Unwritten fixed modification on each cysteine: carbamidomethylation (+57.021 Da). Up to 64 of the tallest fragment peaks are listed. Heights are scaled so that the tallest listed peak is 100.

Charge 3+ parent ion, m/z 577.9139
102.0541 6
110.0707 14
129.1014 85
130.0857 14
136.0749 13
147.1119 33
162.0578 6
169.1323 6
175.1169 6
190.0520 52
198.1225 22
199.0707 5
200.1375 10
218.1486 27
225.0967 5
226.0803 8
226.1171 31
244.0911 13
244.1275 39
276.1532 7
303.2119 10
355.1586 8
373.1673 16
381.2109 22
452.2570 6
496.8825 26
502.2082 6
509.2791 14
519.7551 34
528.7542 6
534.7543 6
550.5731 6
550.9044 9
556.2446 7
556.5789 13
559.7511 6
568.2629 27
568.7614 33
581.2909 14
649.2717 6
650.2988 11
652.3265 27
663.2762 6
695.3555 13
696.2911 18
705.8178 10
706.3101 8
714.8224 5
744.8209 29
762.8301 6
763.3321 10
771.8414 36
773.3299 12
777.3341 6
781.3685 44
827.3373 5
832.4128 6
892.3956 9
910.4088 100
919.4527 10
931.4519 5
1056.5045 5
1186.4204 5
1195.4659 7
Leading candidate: (+42.01)-M(+15.99)DQNEHSHWGPHAK [99%]
Precursor mass error: -1.2 ppm | Source protein: GTPase IMAP family member 2 (GIMAP2, Q9UG22) | Taxon: Homo sapiens | Order not fixed by the main ion series: D2-Q3, N4-E5, P11-H12
Explained peaks: 129.1014: y(1)-H2O, 190.0520: b(1), 771.8414: y(13)++, 519.7551: y(9)-H2O++, 147.1119: y(1), 218.1486: y(2), 130.0857: y(1)-NH3, 509.2791: y(5), 110.0707: imm. H, 556.5789: prec-CH4SO+++, 695.3555: y(6), 650.2988: y(11)++, 705.8178: y(12)-NH3++, 200.1375: y(2)-H2O, 763.3321: y(13)-NH3++, 919.4527: y(8), 528.7542: y(9)++, 452.2570: y(4), 832.4128: y(7), 162.0578: a(1), 102.0541: imm. E, 762.8301: y(13)-H2O++, 1056.5045: y(9)

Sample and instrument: Organism: Homo sapiens. The proteins were cleaved with trypsin. Tandem mass spectra were obtained by HCD.